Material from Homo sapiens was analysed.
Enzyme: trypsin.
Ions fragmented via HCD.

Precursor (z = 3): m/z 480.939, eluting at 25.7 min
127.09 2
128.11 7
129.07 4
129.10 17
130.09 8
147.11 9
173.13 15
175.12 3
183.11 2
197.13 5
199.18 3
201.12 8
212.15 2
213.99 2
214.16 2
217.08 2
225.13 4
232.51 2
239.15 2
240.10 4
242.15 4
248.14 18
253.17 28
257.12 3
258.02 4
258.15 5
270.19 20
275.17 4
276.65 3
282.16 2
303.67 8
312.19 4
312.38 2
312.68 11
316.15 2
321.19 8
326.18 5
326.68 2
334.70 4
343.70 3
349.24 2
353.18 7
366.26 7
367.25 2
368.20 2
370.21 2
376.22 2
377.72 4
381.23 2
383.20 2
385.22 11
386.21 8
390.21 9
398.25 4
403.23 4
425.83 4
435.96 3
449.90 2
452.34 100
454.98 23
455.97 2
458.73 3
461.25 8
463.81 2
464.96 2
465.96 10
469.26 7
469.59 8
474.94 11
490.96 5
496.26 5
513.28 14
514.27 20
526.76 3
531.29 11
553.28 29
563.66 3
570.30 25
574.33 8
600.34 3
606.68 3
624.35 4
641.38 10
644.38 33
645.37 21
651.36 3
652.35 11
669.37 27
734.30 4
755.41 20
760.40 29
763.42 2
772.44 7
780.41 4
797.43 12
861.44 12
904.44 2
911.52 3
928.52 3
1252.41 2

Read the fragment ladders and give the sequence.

Precursor (3+) at m/z 480.939: neutral mass 1439.795 Da.

Reading the y ions from the C-terminus, with water plus a proton (19.018) as the start:
y1 147.11: +128.09 = K
y2 275.17: +128.06 = Q
y3 403.23: +128.06 = Q
y4 531.29: +128.06 = Q
y5 644.38: +113.09 = L/I
y6 772.44: +128.06 = Q
y8 928.52: +156.08 = a gap that fits G + V (order open)
From the final y ion to the full peptide (MH+): 512.28 = a gap (residues unknown)

b fragments, read from the N-terminus, starting with one proton (1.007):
b2 242.15: +241.14 = a gap that fits L/I + Q (order open)
b3 398.25: +156.10 = R
b4 513.28: +115.03 = a mass that would fit D
b5 570.30: +57.02 = G
b6 669.37: +99.07 = V
b7 797.43: +128.06 = Q

Sequence with mass gaps: [241.14 Da]R[115.03 Da]GVQLQQQK. L stands for leucine or isoleucine, which have the same mass.

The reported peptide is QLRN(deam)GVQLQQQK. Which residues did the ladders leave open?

The gap of 241.14 is QL, calculated 241.143.
The gap of 115.03 is N(deam), calculated 115.027.
Peptide mass: 1439.784 Da (calculated).

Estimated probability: 99%
Assigned peaks: y5 644.38; b5-NH3 553.28; b6 669.37; b5 570.30; y6-NH3 755.41; y4-NH3 514.27; b4-H2O(2+) 248.14; y1-H2O 129.10; b4 513.28; b7 797.43; y4 531.29; b6-NH3 652.35; parent-H2O(3+) 474.94; y3-H2O 385.22; a6 641.38; y1 147.11; b7-H2O(2+) 390.21; y3-NH3 386.21; y1-NH3 130.09; y6 772.44; y2-NH3 258.15; b6-H2O(2+) 326.18; b4-NH3 496.26; b7-NH3 780.41; b2-NH3 225.13; b2 242.15; y3 403.23; y2 275.17; b3 398.25; b6-H2O 651.36; b5-H2O(2+) 276.65; y10(2+) 600.34; y8 928.52; b3-NH3 381.23; a2 214.16